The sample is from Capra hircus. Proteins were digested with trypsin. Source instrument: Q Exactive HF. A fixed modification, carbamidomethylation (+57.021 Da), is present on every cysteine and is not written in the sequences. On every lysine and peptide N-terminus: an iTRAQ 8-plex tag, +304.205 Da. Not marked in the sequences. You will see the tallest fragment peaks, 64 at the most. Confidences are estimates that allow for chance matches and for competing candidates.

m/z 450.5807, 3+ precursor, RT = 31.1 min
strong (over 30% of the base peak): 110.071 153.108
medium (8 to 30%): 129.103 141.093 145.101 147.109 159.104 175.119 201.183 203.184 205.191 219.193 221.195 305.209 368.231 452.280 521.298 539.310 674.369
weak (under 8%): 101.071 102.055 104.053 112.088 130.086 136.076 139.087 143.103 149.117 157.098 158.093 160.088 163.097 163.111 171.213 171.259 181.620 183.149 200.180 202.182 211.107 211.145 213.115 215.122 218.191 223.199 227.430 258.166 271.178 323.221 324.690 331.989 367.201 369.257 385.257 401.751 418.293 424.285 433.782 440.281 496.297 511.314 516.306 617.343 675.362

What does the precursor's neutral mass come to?
The expression (m/z − 1.00728) × 3 evaluates to 1348.720 Da.

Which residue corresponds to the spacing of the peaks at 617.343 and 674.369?
Peak-to-peak difference 57.026; matches glycine (G), residue mass 57.021.

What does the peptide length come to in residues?
Length: 9 residues.

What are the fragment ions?
175.119 [y_1] | 385.257 [y_3] | 516.306 [y_4] | 617.343 [y_5] | 674.369 [y_6] | 452.280 [b_1] | 539.310 [b_2] | 367.201 [b_4 2+] | 158.093 [y_1-NH3] | 271.178 [y_2-NH3] | 368.231 [y_3-NH3] | 521.298 [b_2-H2O] | 424.285 [a_1] | 511.314 [a_2] | 104.053 [Imm-M] | 110.071 [Imm-H] | 112.088 [Imm-R-NH3]

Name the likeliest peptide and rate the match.
FSHGTMPLR (prob. 99%)

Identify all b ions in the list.
b1, b2 and b4.